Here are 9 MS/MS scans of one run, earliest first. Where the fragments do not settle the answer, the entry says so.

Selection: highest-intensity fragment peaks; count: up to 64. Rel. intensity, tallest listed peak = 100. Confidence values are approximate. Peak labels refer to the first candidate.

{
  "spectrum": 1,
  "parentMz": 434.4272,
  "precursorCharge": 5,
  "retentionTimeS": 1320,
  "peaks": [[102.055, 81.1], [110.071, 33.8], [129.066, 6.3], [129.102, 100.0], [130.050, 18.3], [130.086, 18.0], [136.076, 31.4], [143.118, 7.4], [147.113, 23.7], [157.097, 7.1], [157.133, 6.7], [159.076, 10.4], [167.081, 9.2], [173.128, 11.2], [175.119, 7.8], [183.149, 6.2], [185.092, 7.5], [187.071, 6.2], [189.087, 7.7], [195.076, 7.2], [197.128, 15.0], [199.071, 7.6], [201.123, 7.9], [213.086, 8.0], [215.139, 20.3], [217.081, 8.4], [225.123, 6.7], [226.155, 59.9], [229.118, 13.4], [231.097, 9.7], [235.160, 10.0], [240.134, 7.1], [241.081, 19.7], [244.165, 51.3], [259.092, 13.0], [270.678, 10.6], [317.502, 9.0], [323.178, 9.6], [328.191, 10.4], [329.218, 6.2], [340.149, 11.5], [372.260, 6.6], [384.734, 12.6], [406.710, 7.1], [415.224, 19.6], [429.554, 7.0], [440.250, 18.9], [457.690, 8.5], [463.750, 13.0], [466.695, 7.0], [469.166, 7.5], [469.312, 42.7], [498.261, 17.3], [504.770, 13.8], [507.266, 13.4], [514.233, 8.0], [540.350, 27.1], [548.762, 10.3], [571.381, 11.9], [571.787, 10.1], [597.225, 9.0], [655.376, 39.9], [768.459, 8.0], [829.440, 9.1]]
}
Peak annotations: Imm-E (102.055) | y1-H2O+ (129.102) | y1-NH3+ (130.086) | y1+ (147.113) | y2-H2O+ (226.155) | y4++ (235.160) | y2+ (244.165) | y5++ (270.678) | y6++ (328.191) | b3+ (329.218) | y3+ (372.260) | y7++ (384.734) | b7-NH3++ (406.710) | b7++ (415.224) | y8-H2O++ (440.250) | b8++ (463.750) | y4+ (469.312) | b9-H2O++ (498.261) | y9-H2O++ (504.770) | b9++ (507.266) | y5+ (540.350) | b10++ (571.787) | y6+ (655.376) | y7+ (768.459) | b7+ (829.440)
What it could be: {"KVTKNEEPSEEEIDAPKPK": "secure, 99%"}
Protein match: Nucleolar RNA helicase 2 (DDX21, Q9NR30) | Residues whose order the peaks leave open: K1-T3, K4-E7

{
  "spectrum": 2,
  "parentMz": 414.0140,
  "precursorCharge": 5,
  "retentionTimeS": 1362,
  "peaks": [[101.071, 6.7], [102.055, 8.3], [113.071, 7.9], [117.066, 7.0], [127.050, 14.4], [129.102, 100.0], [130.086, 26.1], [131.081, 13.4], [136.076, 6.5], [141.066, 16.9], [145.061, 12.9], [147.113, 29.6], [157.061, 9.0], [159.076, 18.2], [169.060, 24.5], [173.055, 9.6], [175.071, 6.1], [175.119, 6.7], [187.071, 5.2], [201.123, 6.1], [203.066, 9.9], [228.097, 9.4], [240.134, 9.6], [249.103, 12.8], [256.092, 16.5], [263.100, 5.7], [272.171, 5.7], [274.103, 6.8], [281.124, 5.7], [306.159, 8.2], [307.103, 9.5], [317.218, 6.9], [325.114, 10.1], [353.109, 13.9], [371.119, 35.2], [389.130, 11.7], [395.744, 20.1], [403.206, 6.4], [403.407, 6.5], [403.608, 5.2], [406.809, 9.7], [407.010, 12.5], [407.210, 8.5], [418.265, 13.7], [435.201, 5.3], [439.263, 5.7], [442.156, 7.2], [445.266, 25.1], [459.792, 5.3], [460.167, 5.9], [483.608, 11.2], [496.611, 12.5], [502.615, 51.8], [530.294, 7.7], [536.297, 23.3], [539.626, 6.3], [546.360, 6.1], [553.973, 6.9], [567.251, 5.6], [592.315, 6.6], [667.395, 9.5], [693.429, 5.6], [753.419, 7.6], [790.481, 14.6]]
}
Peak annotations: a1+ (102.055) | internal GS-CO (117.066) | internal GS-H2O (127.050) | y1-H2O+ (129.102) | y1-NH3+ (130.086) | internal GS (145.061) | y1+ (147.113) | a2+ (159.076) | b2-H2O+ (169.060) | internal GD (173.055) | internal SD-CO (175.071) | b2+ (187.071) | y4-NH3++ (201.123) | internal SD (203.066) | b3-H2O+ (256.092) | b3+ (274.103) | y3+ (317.218) | b4-H2O+ (371.119) | b4+ (389.130) | y7++ (395.744) | y4+ (418.265) | b5-H2O+ (442.156) | y12+++ (445.266) | y8++ (459.792) | b5+ (460.167) | y13+++ (483.608) | y14+++ (502.615) | y15+++ (536.297) | y5+ (546.360) | y12++ (667.395) | y6+ (693.429) | y14++ (753.419) | y7+ (790.481)
What it could be: {"EGSDATGDGTKEKPFKTGLK": "secure, 99%"}
Protein match: Asparagine--tRNA ligase, cytoplasmic (NARS1, O43776) | Residues whose order the peaks leave open: E1-G2, G9-E12, G18-L19

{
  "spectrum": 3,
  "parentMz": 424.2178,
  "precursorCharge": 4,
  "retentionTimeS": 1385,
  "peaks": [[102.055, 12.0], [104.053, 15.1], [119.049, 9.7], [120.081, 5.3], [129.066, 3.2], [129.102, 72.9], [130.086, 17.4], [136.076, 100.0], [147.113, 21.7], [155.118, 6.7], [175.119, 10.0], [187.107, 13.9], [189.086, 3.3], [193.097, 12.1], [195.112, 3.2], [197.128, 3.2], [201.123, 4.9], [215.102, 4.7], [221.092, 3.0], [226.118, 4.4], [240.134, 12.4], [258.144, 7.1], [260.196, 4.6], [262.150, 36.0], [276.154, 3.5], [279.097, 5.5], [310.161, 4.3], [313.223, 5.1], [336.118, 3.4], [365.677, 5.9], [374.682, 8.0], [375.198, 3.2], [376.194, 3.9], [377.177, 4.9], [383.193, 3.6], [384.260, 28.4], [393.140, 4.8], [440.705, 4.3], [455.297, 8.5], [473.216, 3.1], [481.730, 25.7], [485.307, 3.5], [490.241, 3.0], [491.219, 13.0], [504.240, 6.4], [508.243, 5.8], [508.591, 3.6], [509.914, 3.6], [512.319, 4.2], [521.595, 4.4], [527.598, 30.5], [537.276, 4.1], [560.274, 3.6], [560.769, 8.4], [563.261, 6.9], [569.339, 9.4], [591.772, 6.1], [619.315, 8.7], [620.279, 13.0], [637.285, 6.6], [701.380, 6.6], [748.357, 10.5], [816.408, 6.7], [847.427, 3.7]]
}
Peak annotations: Imm-E (102.055) | internal AG (129.066) | Imm-Y (136.076) | y1+ (175.119) | internal DV-CO (187.107) | internal GY-CO (193.097) | internal DV (215.102) | internal GY (221.092) | internal EK-H2O (240.134) | internal EK (258.144) | y2+ (262.150) | internal YD (279.097) | y5++ (310.161) | b3+ (313.223) | internal GYD (336.118) | y6-H2O++ (365.677) | y6++ (374.682) | y3+ (377.177) | b4+ (384.260) | internal GGYD (393.140) | b5+ (455.297) | y8++ (481.730) | y4+ (491.219) | b6+ (512.319) | y9++ (563.261) | b7+ (569.339) | y10++ (591.772) | y5+ (619.315) | y11++ (620.279) | y6+ (748.357) | b9+ (847.427)
What it could be: {"KALAAGGYDVEKNN[Deamidated]SR": "probable, 95%"}
Protein match: Histone H1.5 (H1-5, P16401) | Residues whose order the peaks leave open: K1-L3

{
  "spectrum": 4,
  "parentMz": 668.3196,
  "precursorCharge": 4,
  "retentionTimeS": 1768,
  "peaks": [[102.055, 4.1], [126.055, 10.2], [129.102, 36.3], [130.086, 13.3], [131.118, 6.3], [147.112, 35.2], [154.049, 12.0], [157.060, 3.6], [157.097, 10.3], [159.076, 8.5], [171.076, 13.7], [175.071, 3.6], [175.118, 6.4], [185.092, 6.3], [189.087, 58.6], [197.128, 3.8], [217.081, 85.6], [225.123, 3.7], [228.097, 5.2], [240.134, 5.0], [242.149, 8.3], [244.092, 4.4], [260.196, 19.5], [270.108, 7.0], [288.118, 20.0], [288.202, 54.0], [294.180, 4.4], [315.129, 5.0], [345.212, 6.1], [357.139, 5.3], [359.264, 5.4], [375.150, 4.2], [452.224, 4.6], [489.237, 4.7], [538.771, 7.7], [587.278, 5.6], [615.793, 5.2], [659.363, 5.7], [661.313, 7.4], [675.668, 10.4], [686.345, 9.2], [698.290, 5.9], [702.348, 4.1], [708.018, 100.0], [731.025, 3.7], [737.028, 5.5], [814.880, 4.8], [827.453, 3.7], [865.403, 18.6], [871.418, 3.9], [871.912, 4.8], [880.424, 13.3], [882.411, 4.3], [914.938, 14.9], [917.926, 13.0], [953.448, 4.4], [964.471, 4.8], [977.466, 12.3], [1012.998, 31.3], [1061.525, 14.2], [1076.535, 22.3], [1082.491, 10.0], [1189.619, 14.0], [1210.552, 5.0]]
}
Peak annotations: Imm-E (102.055) | internal SS-H2O (157.060) | internal SP-CO (157.097) | internal AS (159.076) | internal SS (175.071) | y1+ (175.118) | internal SP (185.092) | a2+ (189.087) | internal PV (197.128) | b2+ (217.081) | internal AGD (244.092) | b3-H2O+ (270.108) | b3+ (288.118) | y2+ (288.202) | internal PPV (294.180) | b4-H2O+ (357.139) | b4+ (375.150) | y19+++ (675.668) | y20+++ (708.018) | y21+++ (737.028) | y15++ (814.880) | y16++ (865.403) | y17++ (914.938) | b19-NH3++ (917.926) | y18++ (964.471) | y19++ (1012.998) | y20++ (1061.525)
What it could be: {"SEASSSPPVVTSSSHSRAPC[Carbamidomethyl]QAGDLR": "secure, 99%"}
Protein match: Transcription factor SOX-2 (SOX2, P48431) | Residues whose order the peaks leave open: S1-E2, S12-D24

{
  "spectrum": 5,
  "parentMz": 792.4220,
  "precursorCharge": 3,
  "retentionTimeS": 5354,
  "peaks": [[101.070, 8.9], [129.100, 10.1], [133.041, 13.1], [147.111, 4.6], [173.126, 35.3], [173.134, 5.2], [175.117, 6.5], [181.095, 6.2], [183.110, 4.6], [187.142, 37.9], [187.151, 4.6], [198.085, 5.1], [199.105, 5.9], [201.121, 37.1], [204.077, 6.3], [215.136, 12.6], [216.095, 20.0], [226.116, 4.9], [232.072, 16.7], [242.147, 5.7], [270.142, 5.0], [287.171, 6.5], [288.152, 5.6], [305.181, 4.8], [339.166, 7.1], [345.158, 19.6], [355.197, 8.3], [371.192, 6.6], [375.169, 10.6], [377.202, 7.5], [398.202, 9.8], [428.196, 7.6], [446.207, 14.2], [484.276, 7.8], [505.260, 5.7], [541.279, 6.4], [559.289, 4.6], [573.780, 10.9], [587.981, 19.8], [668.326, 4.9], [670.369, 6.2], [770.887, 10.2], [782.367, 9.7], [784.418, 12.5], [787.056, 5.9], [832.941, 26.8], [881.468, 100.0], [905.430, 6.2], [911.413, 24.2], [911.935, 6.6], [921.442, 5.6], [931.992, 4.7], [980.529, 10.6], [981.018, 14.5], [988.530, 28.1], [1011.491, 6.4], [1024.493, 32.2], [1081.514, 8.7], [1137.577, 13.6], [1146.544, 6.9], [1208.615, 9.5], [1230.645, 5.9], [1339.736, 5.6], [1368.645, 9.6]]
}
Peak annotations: Imm-Q (101.070) | a2+ (173.126) | y1+ (175.117) | b2-H2O+ (183.110) | b2+ (201.121) | b3-H2O+ (270.142) | b3+ (288.152) | b4-H2O+ (398.202) | y12++ (670.369) | y14++ (784.418) | y15++ (832.941) | y16++ (881.468) | y17++ (931.992) | y18++ (980.529) | y12+ (1339.736)
What it could be: {"SLSQPTPPPMPILSQSEAKNPR": "probable, 90%"}
Protein match: Microtubule-actin cross-linking factor 1, isoforms 6/7 (MACF1, O94854) | Residues whose order the peaks leave open: S1-L2, P9-M10, P11-P21

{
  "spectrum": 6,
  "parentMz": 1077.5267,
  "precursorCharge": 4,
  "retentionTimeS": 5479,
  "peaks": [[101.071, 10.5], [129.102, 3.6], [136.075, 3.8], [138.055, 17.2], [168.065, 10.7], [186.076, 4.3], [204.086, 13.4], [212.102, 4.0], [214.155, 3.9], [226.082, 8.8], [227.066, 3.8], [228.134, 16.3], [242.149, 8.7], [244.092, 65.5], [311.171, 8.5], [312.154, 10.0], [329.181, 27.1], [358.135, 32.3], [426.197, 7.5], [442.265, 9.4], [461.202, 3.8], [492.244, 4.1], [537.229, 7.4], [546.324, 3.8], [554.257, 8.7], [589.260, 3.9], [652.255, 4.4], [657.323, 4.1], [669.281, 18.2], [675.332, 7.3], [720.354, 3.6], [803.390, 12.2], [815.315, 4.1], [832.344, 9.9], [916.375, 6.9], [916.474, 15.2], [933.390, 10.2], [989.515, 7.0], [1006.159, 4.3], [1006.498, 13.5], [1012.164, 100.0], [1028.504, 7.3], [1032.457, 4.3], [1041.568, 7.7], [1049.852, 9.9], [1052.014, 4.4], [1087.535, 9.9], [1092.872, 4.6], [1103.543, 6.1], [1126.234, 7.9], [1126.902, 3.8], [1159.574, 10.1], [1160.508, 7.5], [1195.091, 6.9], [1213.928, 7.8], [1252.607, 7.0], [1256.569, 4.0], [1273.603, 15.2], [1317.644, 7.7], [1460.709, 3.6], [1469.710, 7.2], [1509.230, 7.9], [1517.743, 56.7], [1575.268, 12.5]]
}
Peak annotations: Imm-Q (101.071) | y1-H2O+ (129.102) | Imm-Y (136.075) | internal NP (212.102) | internal QI-CO (214.155) | b2-H2O+ (226.082) | b2-NH3+ (227.066) | internal VQ (228.134) | internal QI (242.149) | b2+ (244.092) | internal NPV (311.171) | internal PVD (312.154) | internal TVQ (329.181) | b3+ (358.135) | internal NPVD (426.197) | y4-NH3+ (442.265) | internal YTVQ (492.244) | b5-NH3+ (537.229) | y5+ (546.324) | b5+ (554.257) | b6-NH3+ (652.255) | b6+ (669.281) | internal PVDYTV (675.332) | b7-NH3+ (815.315) | b7+ (832.344) | b8+ (933.390) | y9+ (989.515) | y27+++ (1012.164) | b9+ (1032.457) | y28+++ (1049.852) | y18++ (1052.014) | b10+ (1160.508) | b11-NH3+ (1256.569) | b11+ (1273.603) | y23-H2O++ (1317.644) | y26-NH3++ (1460.709) | y27-NH3++ (1509.230) | y27++ (1517.743)
What it could be: {"NENPVDYTVQIPPSTTYAITPMKRPMEEDGEEKSPSKK": "probable, 90%"}
Protein match: Interleukin enhancer-binding factor 3 (ILF3, Q12906) | Residues whose order the peaks leave open: N1-E2, P4-V5, P12-T20, P21-D29, G30-K33, S34-K38

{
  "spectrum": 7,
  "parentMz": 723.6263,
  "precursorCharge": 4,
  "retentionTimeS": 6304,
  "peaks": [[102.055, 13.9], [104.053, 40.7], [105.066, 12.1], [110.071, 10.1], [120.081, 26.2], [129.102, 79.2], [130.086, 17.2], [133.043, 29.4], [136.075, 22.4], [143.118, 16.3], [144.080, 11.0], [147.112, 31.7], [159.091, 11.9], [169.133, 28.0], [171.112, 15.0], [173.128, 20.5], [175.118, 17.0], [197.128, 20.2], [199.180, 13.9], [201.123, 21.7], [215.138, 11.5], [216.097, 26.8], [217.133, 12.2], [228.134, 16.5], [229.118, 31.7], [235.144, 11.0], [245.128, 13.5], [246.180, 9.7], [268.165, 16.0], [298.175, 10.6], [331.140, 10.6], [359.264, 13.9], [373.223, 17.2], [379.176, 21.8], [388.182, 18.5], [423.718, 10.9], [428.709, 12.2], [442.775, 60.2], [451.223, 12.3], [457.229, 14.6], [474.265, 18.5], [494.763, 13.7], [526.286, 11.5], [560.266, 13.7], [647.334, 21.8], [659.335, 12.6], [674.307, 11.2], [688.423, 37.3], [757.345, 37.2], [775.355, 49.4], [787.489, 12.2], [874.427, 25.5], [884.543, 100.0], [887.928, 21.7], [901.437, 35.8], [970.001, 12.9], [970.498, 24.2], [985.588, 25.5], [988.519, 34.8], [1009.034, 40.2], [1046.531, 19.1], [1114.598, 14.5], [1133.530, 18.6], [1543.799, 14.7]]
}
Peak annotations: Imm-E (102.055) | Imm-M (104.053) | Imm-F (120.081) | y1-H2O+ (129.102) | y1-NH3+ (130.086) | y1+ (147.112) | internal VP-CO (169.133) | internal TV-CO (173.128) | internal VP (197.128) | internal TV (201.123) | internal TI (215.138) | b2+ (216.097) | internal PF-CO (217.133) | internal ID (229.118) | internal PF (245.128) | y2+ (246.180) | internal TVP (298.175) | y3+ (359.264) | internal PFK (373.223) | b7-H2O++ (379.176) | b7++ (388.182) | b8-H2O++ (428.709) | y8++ (442.775) | internal PVTID (526.286) | b5+ (560.266) | b6+ (674.307) | y6+ (688.423) | b7-H2O+ (757.345) | b7+ (775.355) | y7+ (787.489) | b8+ (874.427) | y8+ (884.543) | b16++ (887.928) | y9+ (985.588) | y18++ (1009.034) | y14+ (1543.799)
What it could be: {"SQKTDNTVPFKTPSNEMTPVTIDLVK picked at isotope +1": "probable, 90%"}
Protein match: PAX3- and PAX7-binding protein 1 (PAXBP1, Q9Y5B6) | Residues whose order the peaks leave open: S1-Q2, K3-D5, P9-T12, P13-E16, T21-D23

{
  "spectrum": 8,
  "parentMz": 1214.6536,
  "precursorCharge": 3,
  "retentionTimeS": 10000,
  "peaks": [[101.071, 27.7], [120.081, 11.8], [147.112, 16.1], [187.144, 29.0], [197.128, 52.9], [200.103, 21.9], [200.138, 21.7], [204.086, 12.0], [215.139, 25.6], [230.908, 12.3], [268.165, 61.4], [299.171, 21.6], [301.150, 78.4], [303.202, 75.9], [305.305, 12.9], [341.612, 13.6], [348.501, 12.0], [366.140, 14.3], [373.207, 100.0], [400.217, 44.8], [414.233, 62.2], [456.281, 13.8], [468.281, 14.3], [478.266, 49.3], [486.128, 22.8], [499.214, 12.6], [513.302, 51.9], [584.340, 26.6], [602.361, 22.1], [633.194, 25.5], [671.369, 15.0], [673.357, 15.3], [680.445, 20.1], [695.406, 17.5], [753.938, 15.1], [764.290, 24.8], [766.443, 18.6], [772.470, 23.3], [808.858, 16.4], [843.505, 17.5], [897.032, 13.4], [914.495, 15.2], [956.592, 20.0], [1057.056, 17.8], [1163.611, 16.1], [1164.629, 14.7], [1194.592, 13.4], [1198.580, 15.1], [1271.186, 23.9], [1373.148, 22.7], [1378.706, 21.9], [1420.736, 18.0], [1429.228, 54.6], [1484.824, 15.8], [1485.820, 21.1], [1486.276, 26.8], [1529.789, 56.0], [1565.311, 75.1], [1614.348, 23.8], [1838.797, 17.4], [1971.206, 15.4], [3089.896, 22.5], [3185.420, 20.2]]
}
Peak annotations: Imm-Q (101.071) | y1+ (147.112) | a2+ (187.144) | b2-H2O+ (197.128) | y2-H2O+ (200.138) | b2+ (215.139) | b3-H2O+ (268.165) | internal AQV (299.171) | internal TAQ (301.150) | internal ASLT (373.207) | internal TAQV (400.217) | b4+ (414.233) | b5+ (513.302) | b6+ (584.340) | y5+ (602.361) | b7+ (671.369) | b8-H2O+ (766.443) | y7+ (772.470) | y8+ (843.505) | y9+ (956.592) | y21++ (1163.611) | y25++ (1378.706) | y26-NH3++ (1420.736) | y26++ (1429.228) | y27++ (1485.820) | y30++ (1614.348)
What it could be: {"LTAQVASLTSELTTLNATIQQQDQELAGLKQQAK picked at isotope +1": "uncertain, 60%", "LTAQVASLTSELTTLN[Deamidated]ATIQQQDQELAGLKQQAK": "outside chance, 5%", "LTAQVASLTSELTTLNATIQQ[Deamidated]QDQELAGLKQQAK": "outside chance, 5%", "LTAQVASLTSELTTLNATIQ[Deamidated]QQDQELAGLKQQAK": "outside chance, 5%", "another sequence or form": "outside chance, 25%"}

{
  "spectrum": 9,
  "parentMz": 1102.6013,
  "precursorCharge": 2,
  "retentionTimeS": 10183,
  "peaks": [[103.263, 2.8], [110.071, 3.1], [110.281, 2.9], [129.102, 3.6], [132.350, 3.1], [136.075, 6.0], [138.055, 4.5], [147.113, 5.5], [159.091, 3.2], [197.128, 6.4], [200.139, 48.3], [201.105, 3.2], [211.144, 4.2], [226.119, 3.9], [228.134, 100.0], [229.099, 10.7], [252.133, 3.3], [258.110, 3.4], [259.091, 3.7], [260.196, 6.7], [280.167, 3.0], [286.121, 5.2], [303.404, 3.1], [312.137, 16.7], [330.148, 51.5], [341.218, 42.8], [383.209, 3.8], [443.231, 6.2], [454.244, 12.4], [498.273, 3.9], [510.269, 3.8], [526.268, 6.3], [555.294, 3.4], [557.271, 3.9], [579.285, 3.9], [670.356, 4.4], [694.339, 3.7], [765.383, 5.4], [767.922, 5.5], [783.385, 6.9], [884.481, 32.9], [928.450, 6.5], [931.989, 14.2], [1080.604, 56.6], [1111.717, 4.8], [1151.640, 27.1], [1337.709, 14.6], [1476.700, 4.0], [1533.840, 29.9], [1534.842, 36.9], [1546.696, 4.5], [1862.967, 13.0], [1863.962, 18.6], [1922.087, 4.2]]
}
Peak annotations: y1-H2O+ (129.102) | y1+ (147.113) | Imm-W (159.091) | internal PV (197.128) | a2+ (200.139) | internal PM-CO (201.105) | internal LP (211.144) | b2+ (228.134) | internal PM (229.099) | y2+ (260.196) | internal PMT-H2O (312.137) | internal PMT (330.148) | b3+ (341.218) | internal PVW (383.209) | internal LPMT (443.231) | internal PVWA (454.244) | internal PNLNA (510.269) | internal PMTPV (526.268) | b6+ (670.356) | y8+ (884.481) | y17++ (931.989) | y10+ (1080.604) | y11+ (1151.640) | y12+ (1337.709) | y14+ (1533.840) | y14+ 13C (1534.842) | y17+ (1862.967) | y17+ 13C (1863.962)
What it could be: {"NILPMTPVWAPVPNLNADLK picked at isotope +1": "probable, 90%"}
Protein match: Protein transport protein Sec24B (SEC24B, O95487) | Residues whose order the peaks leave open: N1-I2, P4-T6, P7-V8, P11-V12, P13-D18

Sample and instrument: Sample organism: Homo sapiens. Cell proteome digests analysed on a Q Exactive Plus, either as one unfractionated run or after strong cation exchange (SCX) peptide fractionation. The sample: method: strong cation exchange fractionation; extract: strong cation exchange peptide fraction; fraction: SCX fraction 5. Protein digestion was performed with trypsin. How were the ions fragmented? By HCD.